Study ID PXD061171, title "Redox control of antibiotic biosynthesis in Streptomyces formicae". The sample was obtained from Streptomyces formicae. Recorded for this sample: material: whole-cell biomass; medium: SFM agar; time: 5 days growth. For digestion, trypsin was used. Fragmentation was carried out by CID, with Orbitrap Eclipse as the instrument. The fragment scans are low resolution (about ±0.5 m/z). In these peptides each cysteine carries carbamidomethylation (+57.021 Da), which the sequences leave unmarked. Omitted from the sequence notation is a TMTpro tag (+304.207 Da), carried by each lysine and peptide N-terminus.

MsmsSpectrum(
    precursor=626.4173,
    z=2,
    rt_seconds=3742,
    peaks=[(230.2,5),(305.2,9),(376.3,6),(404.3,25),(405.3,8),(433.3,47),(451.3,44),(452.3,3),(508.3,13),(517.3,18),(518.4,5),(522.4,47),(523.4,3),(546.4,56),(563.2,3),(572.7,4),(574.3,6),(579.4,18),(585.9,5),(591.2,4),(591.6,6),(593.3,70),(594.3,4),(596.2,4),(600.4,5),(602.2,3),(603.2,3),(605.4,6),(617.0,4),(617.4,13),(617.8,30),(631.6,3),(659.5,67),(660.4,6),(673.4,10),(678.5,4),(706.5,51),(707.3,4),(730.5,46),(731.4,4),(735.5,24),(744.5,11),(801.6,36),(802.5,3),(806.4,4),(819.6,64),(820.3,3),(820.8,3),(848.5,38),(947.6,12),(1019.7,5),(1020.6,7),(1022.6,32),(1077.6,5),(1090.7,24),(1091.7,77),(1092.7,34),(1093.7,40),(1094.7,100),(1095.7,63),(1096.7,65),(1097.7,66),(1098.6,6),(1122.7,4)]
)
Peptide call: VIGVAGK [very high]
Calculated mass: 1250.8208 Da
Explained intensity: 28%
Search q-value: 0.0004
Protein's organism: Streptomyces formicae
Ions assigned: [(376.3, "a1"), (404.3, "b1"), (405.3, "b1 13C"), (433.3, "y1-H2O"), (451.3, "y1"), (452.3, "y1 13C"), (508.3, "y2"), (517.3, "b2"), (518.4, "b2 13C"), (546.4, "a3"), (574.3, "b3"), (579.4, "y3"), (617.4, "parent-H2O++"), (673.4, "b4"), (678.5, "y4"), (735.5, "y5"), (744.5, "b5"), (801.6, "b6"), (802.5, "b6 13C"), (848.5, "y6")]